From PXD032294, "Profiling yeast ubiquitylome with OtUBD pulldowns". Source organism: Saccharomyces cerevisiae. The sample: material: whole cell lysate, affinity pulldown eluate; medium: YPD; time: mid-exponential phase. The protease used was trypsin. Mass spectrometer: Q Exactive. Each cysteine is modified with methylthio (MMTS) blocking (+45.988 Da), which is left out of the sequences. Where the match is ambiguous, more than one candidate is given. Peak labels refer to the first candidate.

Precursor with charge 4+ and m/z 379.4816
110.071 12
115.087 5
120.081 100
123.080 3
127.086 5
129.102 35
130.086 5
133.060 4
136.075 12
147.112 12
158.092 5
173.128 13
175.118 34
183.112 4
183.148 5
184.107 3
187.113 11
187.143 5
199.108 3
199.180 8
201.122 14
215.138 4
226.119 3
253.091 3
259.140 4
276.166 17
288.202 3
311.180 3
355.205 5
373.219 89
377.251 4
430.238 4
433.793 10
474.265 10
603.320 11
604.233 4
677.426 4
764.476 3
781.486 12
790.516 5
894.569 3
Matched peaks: 175.118 is y1+ +R | 276.166 is y2+ +T | 373.219 is y3+ +P | 187.113 is y3++ | 474.265 is y4+ +T | 781.486 is b7+ | 894.569 is b8+ +I | 158.092 is y1-NH3+ | 259.140 is y2-NH3+ | 355.205 is y3-H2O+ | 603.320 is y5-H2O+ | 226.119 is b2-NH3+ | 173.128 is internal-IS-CO | 183.112 is internal-IS-H2O | 199.108 is internal-TP | 201.122 is internal-IS | 120.081 is imm F
Rank 1: NKKPISLIFTPTR (prob. 0.99)
Modified residues: none
Chemical formula: C70H119N19O18
Mass error: -0.5 ppm
Matched intensity: 68%
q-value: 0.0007
Taxon: Saccharomyces cerevisiae
Neutral mass: 1513.897 Da
Order not shown by the fragments: N1-L7